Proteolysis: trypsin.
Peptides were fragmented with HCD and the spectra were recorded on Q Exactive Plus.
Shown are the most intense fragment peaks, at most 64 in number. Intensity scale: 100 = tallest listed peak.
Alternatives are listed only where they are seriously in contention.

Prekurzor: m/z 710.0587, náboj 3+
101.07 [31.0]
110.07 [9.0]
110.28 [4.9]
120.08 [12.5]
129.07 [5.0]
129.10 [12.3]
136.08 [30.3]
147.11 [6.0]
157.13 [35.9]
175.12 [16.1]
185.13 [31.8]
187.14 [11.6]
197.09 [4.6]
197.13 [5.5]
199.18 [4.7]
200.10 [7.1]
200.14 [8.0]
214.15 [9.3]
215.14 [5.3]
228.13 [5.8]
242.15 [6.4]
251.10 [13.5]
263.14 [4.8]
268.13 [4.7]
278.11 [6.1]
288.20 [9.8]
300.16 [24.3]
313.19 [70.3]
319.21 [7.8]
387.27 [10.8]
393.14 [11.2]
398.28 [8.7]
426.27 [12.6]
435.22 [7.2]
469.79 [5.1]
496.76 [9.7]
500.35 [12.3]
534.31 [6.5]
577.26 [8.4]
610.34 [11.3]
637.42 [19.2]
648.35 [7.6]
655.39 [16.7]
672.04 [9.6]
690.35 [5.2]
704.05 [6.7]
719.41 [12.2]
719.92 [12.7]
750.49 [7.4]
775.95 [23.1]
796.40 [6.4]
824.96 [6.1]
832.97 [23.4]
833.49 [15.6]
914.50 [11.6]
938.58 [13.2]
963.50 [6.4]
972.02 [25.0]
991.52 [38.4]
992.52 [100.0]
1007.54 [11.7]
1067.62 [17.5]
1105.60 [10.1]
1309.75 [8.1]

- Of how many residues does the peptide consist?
  Length: 17 residues.

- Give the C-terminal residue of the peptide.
  R = arginine.

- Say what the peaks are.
  175.12 -> y1, 288.20 -> y2, 387.27 -> y3, 500.35 -> y4, 637.42 -> y5, 319.21 -> y5++, 750.49 -> y6, 426.27 -> y7++, 938.58 -> y8, 469.79 -> y8++, 1067.62 -> y9, 534.31 -> y9++, 1309.75 -> y10, 655.39 -> y10++, 719.41 -> y11++, 775.95 -> y12++, 610.34 -> y14+++, 185.13 -> b2, 300.16 -> b3, 824.96 -> y13-NH3++, 963.50 -> y15-H2O++, 157.13 -> a2, 704.05 -> precursor-H2O+++, 101.07 -> imm(Q), 110.07 -> imm(H), 136.08 -> imm(Y), 719.92 -> y11++ iso1

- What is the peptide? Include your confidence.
  LADYDIQK[GG]ESTLHLVLR - 90%